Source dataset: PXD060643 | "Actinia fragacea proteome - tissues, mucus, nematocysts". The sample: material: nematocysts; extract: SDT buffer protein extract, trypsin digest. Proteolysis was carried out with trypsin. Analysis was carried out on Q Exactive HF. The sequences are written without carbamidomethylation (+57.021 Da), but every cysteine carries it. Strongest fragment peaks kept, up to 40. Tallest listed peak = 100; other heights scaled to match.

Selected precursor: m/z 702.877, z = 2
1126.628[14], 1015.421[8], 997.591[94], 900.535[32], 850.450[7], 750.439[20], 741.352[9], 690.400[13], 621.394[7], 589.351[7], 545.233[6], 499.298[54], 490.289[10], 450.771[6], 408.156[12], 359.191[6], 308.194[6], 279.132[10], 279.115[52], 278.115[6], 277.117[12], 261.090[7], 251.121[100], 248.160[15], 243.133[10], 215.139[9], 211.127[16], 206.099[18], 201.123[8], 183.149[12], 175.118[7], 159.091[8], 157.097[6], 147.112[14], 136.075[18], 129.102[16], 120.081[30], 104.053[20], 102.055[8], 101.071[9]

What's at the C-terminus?
K, that is, lysine.

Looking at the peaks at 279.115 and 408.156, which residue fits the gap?
Observed difference: 129.041. Matching residue: glutamate (E). Residue mass: 129.043.

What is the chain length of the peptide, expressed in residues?
It has 12 residues.

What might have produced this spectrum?
1. MFEPPLTVIETK 0.99

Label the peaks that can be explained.
| m/z | ion |
|---|---|
| 102.055 | Imm-E |
| 104.053 | Imm-M |
| 120.081 | Imm-F |
| 129.102 | y1-H2O+ |
| 147.112 | y1+ |
| 201.123 | int(TV) |
| 215.139 | int(LT) |
| 243.133 | int(IE) |
| 248.160 | y2+ |
| 251.121 | a2+ |
| 277.117 | int(FE) |
| 279.115 | b2+ |
| 308.194 | int(PPL) |
| 359.191 | y3-H2O+ |
| 408.156 | b3+ |
| 450.771 | y8++ |
| 490.289 | y4+ |
| 499.298 | y9++ |
| 589.351 | y5+ |
| 621.394 | int(PPLTVI) |
| 690.400 | y6+ |
| 900.535 | y8+ |
| 997.591 | y9+ |
| 1126.628 | y10+ |

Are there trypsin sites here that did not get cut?
No missed cleavages.

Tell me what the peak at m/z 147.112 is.
That peak, m/z 147.112, is y1+: the last residue (K), charge 1+.